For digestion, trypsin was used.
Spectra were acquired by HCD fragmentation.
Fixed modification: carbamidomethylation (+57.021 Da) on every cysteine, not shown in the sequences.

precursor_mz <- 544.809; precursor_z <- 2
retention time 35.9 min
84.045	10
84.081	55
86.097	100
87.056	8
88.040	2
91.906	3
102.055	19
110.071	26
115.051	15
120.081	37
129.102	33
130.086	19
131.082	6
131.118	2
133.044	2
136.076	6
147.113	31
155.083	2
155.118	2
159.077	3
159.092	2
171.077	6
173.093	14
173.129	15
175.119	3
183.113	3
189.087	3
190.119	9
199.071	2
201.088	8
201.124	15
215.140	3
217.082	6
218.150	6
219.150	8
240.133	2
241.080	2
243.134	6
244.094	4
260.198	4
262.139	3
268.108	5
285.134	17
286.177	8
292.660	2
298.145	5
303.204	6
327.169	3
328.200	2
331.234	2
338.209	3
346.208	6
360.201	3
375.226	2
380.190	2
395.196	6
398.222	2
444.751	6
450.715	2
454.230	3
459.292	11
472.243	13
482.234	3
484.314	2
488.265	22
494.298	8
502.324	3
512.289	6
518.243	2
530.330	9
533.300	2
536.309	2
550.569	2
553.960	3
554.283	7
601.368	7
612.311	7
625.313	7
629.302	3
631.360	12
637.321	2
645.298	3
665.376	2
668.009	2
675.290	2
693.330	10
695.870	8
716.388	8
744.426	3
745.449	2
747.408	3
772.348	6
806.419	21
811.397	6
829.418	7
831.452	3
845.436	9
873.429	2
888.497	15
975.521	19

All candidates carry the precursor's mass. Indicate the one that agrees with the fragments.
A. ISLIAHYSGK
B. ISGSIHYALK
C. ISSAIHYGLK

ISGSIHYALK, labeled B.

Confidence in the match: 99%
Peaks accounted for: 86.097 is immonium L/I | 84.081 is immonium K-NH3 | 129.102 is y1-H2O+ | 147.113 is y1+ | 110.071 is immonium H | 488.265 is y9++ | 975.521 is y9+ | 130.086 is y1-NH3+ | 888.497 is y8+ | 201.124 is b2+ | 173.129 is a2+ | 631.360 is y5+ | 494.298 is y4+ | 829.418 is b8+ | 136.076 is immonium Y | 444.751 is y8++ | 811.397 is b8-H2O+ | 260.198 is y2+ | 183.113 is b2-H2O+ | 327.169 is b4-H2O+ | 331.234 is y3+ | 240.133 is b3-H2O+